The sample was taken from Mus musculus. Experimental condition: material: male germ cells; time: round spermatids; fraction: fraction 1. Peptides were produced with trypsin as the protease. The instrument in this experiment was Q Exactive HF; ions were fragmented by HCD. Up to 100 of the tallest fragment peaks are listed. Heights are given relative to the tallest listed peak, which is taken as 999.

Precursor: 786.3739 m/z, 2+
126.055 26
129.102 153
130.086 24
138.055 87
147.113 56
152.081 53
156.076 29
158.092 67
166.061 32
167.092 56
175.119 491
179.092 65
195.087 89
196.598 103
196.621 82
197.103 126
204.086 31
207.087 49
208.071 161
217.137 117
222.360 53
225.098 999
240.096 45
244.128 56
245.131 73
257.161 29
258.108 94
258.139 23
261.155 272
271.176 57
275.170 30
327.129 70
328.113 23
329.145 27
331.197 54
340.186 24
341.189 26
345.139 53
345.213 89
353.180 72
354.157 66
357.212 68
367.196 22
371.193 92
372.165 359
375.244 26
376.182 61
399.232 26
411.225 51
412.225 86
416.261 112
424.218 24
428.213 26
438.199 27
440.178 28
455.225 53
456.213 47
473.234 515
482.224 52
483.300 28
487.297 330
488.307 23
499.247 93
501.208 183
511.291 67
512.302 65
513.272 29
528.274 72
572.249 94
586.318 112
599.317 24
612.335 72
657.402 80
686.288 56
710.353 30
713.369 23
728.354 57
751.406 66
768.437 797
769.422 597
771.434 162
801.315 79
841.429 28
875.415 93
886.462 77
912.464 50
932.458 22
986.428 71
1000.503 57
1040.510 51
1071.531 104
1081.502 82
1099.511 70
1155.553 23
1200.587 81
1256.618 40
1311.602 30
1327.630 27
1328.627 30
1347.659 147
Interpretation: SHFEANN[Deamidated]GKLPDNK
Confidence: 0.99
Theoretical neutral mass: 1570.7376 Da
Mass error: -2.8 ppm
Matched intensity: 43%
Bonds covered: 11 of 13
Protein match: Leucine--tRNA ligase, cytoplasmic (Lars1, Q8BMJ2)
Residues: 959-972
Species: Mus musculus
Observed mass: 1570.733 Da
Residues the ladder does not order: S1-H2, G8-K9
Fragment assignments:
* 225.098 = b2
* 473.234 = y4
* 372.165 = b3
* 261.155 = y2
* 501.208 = b4
* 771.434 = y7
* 129.102 = y1-H2O
* 1347.659 = y12
* 197.103 = a2
* 586.318 = y5
* 1071.531 = y10
* 572.249 = b5
* 1081.502 = b10-H2O
* 1200.587 = y11
* 801.315 = b7
* 886.462 = y8
* 986.428 = b9
* 327.129 = internal PDN
* 1099.511 = b10
* 354.157 = b3-H2O
* 376.182 = y3
* 1000.503 = y9
* 686.288 = b6
* 244.128 = y2-NH3
* 147.113 = y1
* 455.225 = y4-H2O
* 207.087 = b2-H2O
* 1311.602 = b12
* 130.086 = y1-NH3